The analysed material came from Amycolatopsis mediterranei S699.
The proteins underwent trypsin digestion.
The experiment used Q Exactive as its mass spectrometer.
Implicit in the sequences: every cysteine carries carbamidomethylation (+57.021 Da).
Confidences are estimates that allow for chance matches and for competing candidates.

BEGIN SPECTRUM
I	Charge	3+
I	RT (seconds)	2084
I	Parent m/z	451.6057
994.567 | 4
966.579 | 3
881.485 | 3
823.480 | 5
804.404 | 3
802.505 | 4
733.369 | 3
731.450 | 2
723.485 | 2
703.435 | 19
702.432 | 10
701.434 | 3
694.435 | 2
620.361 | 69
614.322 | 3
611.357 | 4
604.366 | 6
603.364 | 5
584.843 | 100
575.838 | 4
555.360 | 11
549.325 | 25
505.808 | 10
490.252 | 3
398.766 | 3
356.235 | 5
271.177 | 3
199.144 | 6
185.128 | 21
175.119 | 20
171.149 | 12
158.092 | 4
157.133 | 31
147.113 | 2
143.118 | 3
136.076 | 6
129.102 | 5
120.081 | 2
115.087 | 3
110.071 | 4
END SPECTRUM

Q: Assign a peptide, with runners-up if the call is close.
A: LAASGLERPAVIR (confident)

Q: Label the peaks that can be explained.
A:
| m/z | ion |
|---|---|
| 157.133 | a2 |
| 158.092 | y1-NH3 |
| 175.119 | y1 |
| 185.128 | b2 |
| 271.177 | y2-NH3 |
| 356.235 | y6^2+ |
| 505.808 | y9^2+ |
| 549.325 | y10^2+ |
| 555.360 | y5 |
| 575.838 | y11-H2O^2+ |
| 584.843 | y11^2+ |
| 611.357 | y12-H2O^2+ |
| 620.361 | y12^2+ |
| 694.435 | y6-NH3 |
| 823.480 | y7-NH3 |

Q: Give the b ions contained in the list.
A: b2.

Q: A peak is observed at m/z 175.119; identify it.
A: That peak, m/z 175.119, is y1: the last residue (R), charge 1+.